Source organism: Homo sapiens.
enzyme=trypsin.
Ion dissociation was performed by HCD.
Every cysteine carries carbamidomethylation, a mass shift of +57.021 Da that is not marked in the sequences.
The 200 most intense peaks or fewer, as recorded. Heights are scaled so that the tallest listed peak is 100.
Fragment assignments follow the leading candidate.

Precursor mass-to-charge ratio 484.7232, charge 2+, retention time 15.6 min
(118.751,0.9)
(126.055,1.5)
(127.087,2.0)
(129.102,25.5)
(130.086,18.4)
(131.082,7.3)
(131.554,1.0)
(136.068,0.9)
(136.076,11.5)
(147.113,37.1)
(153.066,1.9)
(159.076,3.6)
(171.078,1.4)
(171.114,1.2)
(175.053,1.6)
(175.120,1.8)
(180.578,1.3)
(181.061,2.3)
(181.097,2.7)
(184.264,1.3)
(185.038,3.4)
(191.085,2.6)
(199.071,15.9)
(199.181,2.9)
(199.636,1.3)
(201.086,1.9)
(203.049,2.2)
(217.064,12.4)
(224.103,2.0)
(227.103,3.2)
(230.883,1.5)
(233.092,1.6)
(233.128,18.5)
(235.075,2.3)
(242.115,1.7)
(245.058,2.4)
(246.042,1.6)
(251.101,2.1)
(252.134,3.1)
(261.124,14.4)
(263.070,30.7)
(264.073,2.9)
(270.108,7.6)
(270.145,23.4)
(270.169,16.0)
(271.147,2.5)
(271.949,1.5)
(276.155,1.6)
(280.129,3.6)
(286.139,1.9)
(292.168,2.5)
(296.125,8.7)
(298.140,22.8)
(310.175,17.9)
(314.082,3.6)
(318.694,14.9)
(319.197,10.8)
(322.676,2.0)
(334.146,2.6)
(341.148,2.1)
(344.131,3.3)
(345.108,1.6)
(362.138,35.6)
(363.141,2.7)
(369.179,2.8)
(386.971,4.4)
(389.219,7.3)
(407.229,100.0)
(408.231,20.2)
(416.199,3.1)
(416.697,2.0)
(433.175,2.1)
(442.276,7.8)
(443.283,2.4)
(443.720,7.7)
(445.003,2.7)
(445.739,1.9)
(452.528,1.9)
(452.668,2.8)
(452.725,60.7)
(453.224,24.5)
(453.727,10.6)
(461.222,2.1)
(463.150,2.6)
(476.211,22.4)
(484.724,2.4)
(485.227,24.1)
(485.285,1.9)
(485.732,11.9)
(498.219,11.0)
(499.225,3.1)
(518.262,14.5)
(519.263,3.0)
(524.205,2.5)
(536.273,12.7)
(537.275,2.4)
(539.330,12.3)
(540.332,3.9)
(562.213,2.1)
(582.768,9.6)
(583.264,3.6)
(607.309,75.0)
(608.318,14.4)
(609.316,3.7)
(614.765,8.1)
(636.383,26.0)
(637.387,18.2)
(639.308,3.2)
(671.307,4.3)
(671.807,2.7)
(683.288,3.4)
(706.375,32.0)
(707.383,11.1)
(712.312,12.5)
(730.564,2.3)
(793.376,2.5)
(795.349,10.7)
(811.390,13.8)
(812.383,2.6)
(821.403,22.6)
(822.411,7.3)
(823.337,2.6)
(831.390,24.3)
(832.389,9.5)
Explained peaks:
y1-H2O	129.10
y1-NH3	130.09
immonium Y	136.08
y1	147.11
internal-VA	171.11
b2-CH4SO	199.07
internal-AE	201.09
internal-EP	227.10
internal-PY-CO	233.13
a2	235.08
b2-H2O	245.06
internal-PY	261.12
b2	263.07
b2 iso1	264.07
internal-DVA	286.14
y2-H2O	292.17
b3-CH4SO	298.14
y2	310.18
a3	334.15
b3-H2O	344.13
b3	362.14
b3 iso1	363.14
b4-CH4SO	369.18
y3-H2O	389.22
y3	407.23
y3 iso1	408.23
b4	433.18
p-CH4SO++	452.73
p-CH4SO++ iso1	453.22
p-CH4SO++ iso2	453.73
p-NH3++	476.21
p++	484.72
b5-CH4SO	498.22
b5-CH4SO iso1	499.23
y4-H2O	518.26
y4-H2O iso1	519.26
y4	536.27
y4 iso1	537.28
b5	562.21
y5	607.31
y5 iso1	608.32
y5 iso2	609.32
y6	706.38
y6 iso1	707.38
y7	821.40
y7 iso1	822.41
Candidate sequences: {"M(+15.99)DVAEPYK": "near certain"}
PTMs: oxidation on M1
Bond coverage: 7 of 7
Protein: Interferon regulatory factor 9 (IRF9, Q00978)
Species: Homo sapiens
Observed mass: 967.432 Da
Order taken from the database: none